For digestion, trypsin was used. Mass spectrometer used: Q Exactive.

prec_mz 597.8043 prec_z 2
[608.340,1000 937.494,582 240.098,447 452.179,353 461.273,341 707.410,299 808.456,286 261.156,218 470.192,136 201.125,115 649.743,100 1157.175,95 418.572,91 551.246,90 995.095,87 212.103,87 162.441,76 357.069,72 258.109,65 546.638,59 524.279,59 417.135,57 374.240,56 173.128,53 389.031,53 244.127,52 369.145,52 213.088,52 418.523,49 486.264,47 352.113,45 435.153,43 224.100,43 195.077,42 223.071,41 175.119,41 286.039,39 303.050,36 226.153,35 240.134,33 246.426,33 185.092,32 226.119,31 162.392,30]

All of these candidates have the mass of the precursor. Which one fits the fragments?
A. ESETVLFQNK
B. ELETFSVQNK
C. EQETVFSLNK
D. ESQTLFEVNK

The answer is C.

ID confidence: firm
Fragment ions: 608.340 is y5; 937.494 is y8; 240.098 is b2-H2O; 461.273 is y4; 707.410 is y6; 808.456 is y7; 261.156 is y2; 470.192 is b4-H2O; 201.125 is int(TV); 258.109 is b2; 524.279 is y9-H2O(2+); 374.240 is y3; 173.128 is int(TV-CO); 244.127 is y2-NH3; 369.145 is b3-H2O